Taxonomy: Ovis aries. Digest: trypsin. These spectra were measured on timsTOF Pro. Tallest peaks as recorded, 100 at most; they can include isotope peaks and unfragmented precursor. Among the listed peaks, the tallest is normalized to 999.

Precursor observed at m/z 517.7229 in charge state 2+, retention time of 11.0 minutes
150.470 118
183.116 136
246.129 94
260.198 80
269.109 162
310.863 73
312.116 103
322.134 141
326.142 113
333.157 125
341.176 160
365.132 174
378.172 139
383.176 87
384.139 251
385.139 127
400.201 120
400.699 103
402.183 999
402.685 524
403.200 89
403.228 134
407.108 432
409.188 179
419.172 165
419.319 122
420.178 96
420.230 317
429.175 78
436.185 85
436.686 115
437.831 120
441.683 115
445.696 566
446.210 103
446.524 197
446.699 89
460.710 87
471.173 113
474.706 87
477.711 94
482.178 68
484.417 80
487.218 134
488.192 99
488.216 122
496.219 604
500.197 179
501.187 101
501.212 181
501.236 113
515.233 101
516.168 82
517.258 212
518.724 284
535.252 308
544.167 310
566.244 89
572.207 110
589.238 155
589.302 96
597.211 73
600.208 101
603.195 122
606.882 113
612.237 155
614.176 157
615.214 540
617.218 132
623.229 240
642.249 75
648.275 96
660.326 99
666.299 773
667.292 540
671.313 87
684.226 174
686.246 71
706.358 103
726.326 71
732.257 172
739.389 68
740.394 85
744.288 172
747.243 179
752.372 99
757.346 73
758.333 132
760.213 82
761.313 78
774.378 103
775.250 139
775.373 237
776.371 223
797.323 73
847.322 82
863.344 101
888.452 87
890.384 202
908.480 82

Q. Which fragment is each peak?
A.
y2 +IK 260.198
y3 +C[Carbamidomethyl] 420.230
y4 +D 535.252
y5 +M 666.299
y6++ +H 402.183
y7 +S 890.384
y7++ 445.696
b4 500.197
b5 +D 615.214
b6 +C[Carbamidomethyl] 775.250
y3-NH3 403.200
y5-H2O 648.275
y7-H2O++ 436.686
b4-H2O 482.178
b5-H2O 597.211
int(MDC[Carbamidomethyl]) 407.108
int(HMDC[Carbamidomethyl]) 544.167
y6++ isotope 402.685

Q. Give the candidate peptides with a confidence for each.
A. [Carbamyl]-TSHMDC[Carbamidomethyl]IK (prob. 90%)

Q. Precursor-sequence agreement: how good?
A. The calculated value is m/z 517.7233, and the resulting error is -0.8 ppm.

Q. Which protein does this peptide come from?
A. Serotransferrin (TF, Q29443, Bos taurus), residues 61 to 68 (shared; other genes: 2).